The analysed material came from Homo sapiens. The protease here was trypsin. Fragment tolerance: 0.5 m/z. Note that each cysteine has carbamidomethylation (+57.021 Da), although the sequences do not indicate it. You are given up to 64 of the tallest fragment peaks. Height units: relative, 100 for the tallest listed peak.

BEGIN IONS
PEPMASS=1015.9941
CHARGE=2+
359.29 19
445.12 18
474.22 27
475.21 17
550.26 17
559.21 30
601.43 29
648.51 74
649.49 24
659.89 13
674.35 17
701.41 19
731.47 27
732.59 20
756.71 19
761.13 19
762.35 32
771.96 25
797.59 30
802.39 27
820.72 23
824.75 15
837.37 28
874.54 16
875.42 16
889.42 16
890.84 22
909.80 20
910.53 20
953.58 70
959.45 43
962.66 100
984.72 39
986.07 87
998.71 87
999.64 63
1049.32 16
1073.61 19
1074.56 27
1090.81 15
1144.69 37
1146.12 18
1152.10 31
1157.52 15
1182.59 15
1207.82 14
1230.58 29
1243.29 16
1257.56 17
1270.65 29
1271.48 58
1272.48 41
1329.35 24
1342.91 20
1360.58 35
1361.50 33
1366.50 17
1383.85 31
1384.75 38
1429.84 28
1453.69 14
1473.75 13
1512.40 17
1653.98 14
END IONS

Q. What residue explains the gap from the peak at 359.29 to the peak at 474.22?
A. They sit 114.93 apart, and that matches aspartate (D) (residue mass 115.03).

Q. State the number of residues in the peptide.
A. Residue count: 19.

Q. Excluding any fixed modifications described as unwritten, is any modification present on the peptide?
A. Yes, the peptide carries acetylation on the N-terminus.

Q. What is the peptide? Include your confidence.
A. {"[Acetyl]-AMQADISQAAQILSSDPSR": 0.85, "another sequence or form": 0.15}

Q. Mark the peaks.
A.
359.29 y3
474.22 y4
559.21 b5
648.51 y6
649.49 y6 13C
731.47 a7
874.54 y8
959.45 y18²⁺
1073.61 y10
1144.69 y11
1157.52 b11
1270.65 b12
1383.85 b13
1453.69 b14-NH3

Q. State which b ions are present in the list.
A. b5, b11, b12 and b13.